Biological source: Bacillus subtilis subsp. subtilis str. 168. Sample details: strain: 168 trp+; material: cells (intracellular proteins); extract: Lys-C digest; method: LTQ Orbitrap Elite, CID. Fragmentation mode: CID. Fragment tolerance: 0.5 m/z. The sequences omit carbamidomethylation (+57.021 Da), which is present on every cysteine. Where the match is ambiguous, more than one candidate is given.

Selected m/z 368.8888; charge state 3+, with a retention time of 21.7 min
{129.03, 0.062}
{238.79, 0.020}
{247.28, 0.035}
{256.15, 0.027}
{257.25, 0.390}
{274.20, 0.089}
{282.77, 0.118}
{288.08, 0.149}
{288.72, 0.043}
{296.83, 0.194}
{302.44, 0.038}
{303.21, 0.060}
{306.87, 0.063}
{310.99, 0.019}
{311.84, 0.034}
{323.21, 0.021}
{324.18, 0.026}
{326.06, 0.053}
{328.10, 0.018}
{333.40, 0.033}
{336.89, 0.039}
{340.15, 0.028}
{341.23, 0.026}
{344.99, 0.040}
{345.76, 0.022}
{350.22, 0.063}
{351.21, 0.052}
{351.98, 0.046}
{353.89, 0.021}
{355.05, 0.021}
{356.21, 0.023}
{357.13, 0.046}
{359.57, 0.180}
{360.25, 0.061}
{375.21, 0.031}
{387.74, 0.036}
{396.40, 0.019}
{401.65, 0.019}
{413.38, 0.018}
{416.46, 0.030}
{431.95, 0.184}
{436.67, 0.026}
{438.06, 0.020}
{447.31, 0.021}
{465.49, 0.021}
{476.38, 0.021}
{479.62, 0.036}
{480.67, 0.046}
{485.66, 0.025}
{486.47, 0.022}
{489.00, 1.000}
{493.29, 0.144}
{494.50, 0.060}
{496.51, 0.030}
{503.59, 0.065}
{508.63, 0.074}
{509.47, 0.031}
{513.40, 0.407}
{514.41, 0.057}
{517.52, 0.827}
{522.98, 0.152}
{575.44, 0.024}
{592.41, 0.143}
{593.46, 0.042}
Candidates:
1. AGNIHVPIGKV: 99%
Mass error: -0.5 ppm; Share of listed intensity explained: 61%; Backbone bonds with an ion: 7 of 10; Measured neutral mass: 1103.645 Da; Cleavage: one end was not made by the enzyme; Order taken from the database: P7-I8, G9-V11
Annotated peaks:
mz,ion
303.21,y3
513.40,y5
257.25,y5(2+)
431.95,y8(2+)
489.00,y9(2+)
517.52,y10(2+)
129.03,b2
356.21,b4
493.29,b5
592.41,b6
296.83,b6(2+)
514.41,y5 iso1
593.46,b6 iso1